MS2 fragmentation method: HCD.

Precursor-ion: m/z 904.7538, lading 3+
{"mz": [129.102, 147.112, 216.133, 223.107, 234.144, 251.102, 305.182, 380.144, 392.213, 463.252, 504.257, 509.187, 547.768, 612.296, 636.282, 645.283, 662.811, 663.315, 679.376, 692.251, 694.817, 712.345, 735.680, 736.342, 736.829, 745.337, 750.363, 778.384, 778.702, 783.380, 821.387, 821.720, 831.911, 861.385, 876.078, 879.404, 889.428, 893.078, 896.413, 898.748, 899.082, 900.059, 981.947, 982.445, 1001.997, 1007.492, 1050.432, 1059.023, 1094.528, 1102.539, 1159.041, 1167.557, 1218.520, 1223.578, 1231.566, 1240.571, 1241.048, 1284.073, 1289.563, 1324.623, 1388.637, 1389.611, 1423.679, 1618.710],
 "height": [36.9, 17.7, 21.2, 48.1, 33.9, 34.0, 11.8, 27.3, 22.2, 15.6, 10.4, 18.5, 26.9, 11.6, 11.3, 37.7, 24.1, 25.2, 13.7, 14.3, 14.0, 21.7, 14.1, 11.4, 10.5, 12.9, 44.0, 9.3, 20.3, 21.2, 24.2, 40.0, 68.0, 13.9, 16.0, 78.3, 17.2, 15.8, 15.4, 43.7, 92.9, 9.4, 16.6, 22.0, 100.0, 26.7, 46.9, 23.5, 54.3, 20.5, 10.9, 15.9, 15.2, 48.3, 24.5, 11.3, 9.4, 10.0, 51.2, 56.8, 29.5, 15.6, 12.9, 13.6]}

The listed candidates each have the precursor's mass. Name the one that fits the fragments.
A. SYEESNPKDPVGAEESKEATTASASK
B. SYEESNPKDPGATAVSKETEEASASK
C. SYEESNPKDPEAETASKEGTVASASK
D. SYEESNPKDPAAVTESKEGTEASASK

Option D: SYEESNPKDPAAVTESKEGTEASASK.

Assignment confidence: confident
Labelled peaks:
1001.997 → y20²⁺
899.082 → precursor-NH3³⁺
879.404 → y9
831.911 → y17²⁺
1324.623 → y13
1094.528 → y11
1289.563 → b12
1223.578 → y12
223.107 → a2
1050.432 → b9
750.363 → y8
898.748 → precursor-H2O³⁺
821.720 → y24³⁺ M+1
645.283 → b12²⁺
129.102 → y1-H2O
251.102 → b2
234.144 → y2
1388.637 → b13
380.144 → b3
547.768 → y11²⁺
1007.492 → y10
663.315 → y13²⁺ M+1
1231.566 → y24²⁺
821.387 → y24³⁺
662.811 → y13²⁺
1059.023 → y21²⁺
392.213 → y4
982.445 → b18²⁺ M+1
712.345 → y14²⁺
216.133 → y2-H2O
783.380 → y16²⁺
1102.539 → y22²⁺
509.187 → b4
147.112 → y1
889.428 → y18²⁺
981.947 → b18²⁺
463.252 → y5
1218.520 → b11
692.251 → b6-H2O
694.817 → b13²⁺
861.385 → y9-H2O
1618.710 → b15
745.337 → b14²⁺
1423.679 → y14
305.182 → y3
612.296 → y12²⁺
736.342 → b14-H2O²⁺
636.282 → b12-H2O²⁺
736.829 → b14-NH3²⁺
504.257 → y10²⁺